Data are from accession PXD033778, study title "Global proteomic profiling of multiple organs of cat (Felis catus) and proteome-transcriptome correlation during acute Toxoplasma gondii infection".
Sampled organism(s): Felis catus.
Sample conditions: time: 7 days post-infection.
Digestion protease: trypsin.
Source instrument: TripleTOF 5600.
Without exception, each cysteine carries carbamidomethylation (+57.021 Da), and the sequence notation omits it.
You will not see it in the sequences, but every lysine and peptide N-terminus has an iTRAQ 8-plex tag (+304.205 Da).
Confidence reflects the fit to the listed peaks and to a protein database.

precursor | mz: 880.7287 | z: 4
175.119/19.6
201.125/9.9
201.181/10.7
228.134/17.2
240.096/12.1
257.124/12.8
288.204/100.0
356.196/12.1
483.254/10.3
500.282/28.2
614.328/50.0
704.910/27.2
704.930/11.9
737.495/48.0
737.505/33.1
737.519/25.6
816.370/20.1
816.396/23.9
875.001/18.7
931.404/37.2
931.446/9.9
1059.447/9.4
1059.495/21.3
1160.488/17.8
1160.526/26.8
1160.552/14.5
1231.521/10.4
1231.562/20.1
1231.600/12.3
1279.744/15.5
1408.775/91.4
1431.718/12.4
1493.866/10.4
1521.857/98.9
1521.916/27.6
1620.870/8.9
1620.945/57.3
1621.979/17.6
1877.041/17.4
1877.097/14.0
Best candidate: KPSETQELVQQVLSLATQDSDNPDLR (0.99)
Mods: only the fixed ones | Calculated mass: 3518.8678 Da | Precursor error: +5.1 ppm | Explained intensity: 69% | Bonds covered: 15 of 25 | Protein: AP complex subunit beta (AP2B1, A0ABI7YT77) | Location: 495-520 | Species: Felis catus | Order taken from the database: P2-Q6, V12-L15, T17-Q18, S20-D21, P23-D24
Fragment matches: 175.119: y1 | 201.125: internal-LS | 228.134: internal-VQ | 257.124: internal-QQ | 288.204: y2 | 356.196: internal-VQQ | 483.254: y4-NH3 | 500.282: y4 | 614.328: y5 | 704.910: b7 2+ | 737.519: b1 | 816.396: y7 | 875.001: b10 2+ | 931.404: y8 | 1160.526: y10 | 1231.562: y11 | 1279.744: b6 | 1408.775: b7 | 1521.857: b8 | 1620.945: b9 | 1877.041: b11